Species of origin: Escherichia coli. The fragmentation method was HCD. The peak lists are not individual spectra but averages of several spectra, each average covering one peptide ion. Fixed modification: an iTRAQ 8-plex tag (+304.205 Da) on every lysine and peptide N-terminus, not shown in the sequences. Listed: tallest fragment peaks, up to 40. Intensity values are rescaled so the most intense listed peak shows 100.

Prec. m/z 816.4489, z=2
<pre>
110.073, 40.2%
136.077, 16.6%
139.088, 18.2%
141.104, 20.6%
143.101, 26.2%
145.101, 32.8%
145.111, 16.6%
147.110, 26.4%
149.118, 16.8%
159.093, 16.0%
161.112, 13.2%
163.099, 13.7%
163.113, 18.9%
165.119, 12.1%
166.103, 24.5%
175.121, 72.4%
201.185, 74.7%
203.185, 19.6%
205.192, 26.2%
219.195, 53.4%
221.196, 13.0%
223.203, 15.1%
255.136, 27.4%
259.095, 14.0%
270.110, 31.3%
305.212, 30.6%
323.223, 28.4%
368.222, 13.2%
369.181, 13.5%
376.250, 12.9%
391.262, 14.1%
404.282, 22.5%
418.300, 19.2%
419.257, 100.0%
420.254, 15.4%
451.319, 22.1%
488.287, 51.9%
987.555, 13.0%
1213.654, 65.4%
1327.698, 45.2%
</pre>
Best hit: NPESLALDAIER - 90%
Elemental formula: C63[13C]7H118N19[15N]O24
Monoisotopic mass: 1630.8833 Da
Backbone bonds with an ion: 4 of 11
Protein's organism: Escherichia coli
Peak assignments: y1 (175.121) | cleaved tag (305.212) | a1 (391.262) | b1 (419.257) | b1 13C (420.254) | y4 (488.287) | y9 (987.555) | y11 (1213.654)